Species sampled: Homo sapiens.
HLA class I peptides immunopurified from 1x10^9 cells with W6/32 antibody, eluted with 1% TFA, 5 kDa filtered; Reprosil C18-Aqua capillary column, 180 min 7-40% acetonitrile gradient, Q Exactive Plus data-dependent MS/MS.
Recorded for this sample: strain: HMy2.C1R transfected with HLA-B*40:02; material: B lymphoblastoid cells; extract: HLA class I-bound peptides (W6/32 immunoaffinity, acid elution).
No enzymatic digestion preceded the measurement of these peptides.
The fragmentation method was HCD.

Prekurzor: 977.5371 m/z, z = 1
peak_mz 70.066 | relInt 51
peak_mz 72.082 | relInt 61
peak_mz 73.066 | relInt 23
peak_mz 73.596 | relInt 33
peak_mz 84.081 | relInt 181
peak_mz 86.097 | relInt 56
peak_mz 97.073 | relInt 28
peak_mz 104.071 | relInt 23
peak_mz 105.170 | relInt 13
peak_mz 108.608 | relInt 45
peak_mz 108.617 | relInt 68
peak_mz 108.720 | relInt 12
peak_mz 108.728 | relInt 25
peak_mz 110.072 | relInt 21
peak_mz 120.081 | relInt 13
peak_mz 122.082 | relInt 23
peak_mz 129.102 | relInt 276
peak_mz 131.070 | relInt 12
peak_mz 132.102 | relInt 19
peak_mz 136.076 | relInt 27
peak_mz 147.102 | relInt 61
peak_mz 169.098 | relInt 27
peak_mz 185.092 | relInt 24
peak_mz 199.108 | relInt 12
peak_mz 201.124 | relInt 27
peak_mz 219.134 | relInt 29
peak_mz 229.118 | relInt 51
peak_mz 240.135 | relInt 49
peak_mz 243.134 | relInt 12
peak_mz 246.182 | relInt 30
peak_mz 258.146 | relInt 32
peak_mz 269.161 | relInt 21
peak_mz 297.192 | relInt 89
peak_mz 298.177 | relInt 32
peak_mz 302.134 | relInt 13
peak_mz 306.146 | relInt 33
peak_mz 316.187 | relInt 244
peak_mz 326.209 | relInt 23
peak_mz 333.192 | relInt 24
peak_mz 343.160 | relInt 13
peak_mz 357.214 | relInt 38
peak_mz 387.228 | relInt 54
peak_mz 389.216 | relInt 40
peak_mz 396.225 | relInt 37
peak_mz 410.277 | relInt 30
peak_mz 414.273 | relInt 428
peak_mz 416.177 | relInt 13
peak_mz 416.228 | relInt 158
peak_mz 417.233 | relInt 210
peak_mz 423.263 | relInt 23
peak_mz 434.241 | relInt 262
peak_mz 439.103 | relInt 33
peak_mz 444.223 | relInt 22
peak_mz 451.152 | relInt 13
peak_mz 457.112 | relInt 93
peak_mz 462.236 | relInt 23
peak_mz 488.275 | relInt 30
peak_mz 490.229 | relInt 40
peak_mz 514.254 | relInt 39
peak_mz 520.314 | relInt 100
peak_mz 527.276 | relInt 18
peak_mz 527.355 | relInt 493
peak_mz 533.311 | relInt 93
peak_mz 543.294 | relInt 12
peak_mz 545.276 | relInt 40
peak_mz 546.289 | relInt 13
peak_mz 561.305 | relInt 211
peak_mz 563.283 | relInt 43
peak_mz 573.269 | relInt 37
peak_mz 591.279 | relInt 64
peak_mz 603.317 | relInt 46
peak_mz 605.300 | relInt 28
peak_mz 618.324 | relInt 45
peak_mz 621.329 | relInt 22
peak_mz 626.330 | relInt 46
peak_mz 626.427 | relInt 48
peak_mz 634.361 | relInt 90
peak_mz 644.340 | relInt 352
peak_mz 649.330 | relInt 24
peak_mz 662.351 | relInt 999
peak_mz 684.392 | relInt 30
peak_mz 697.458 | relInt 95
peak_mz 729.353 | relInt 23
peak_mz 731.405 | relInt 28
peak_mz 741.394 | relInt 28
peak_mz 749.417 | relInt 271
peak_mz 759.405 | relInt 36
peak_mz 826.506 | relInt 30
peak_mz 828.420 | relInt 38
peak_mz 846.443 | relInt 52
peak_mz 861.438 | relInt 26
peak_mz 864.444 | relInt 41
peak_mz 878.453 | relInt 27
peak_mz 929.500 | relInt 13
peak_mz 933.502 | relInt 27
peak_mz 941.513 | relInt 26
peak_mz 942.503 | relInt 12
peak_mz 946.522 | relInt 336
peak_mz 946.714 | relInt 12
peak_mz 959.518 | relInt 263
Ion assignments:
y1 +L 132.102
y2 +S 219.134
y3 +P 316.187
y4 +T 417.233
y6 +GF 621.329
y7 +K 749.417
y8 +E 878.453
b2 +VE 229.118
b3 +K 357.214
b5 +GF 561.305
b6 +T 662.351
b7 +P 759.405
b8 +S 846.443
y3-H2O 298.177
y5-H2O 546.289
y6-H2O 603.317
y7-H2O 731.405
y8-NH3 861.438
b4-H2O 396.225
b5-H2O 543.294
b6-H2O 644.340
b7-H2O 741.394
b8-H2O 828.420
a2 201.124
a5 533.311
p-H2O 959.518
internal-PS 185.092
internal-TP 199.108
internal-EK-H2O 240.135
internal-EK 258.146
internal-GFT 306.146
internal-KGF 333.192
internal-KGFT 434.241
internal-EKGF 462.236
P immonium 70.066
V immonium 72.082
K-NH3 immonium 84.081
L/I immonium 86.097
F immonium 120.081
Candidates: {"VEKGFTPSL": "probable"}
Modified residues: none
Calculated mass: 976.5229 Da
Explained intensity: 52%
Source protein: Long-chain-fatty-acid--CoA ligase 5 (ACSL5, Q9ULC5)
Species: Homo sapiens
Precursor neutral mass: 976.530 Da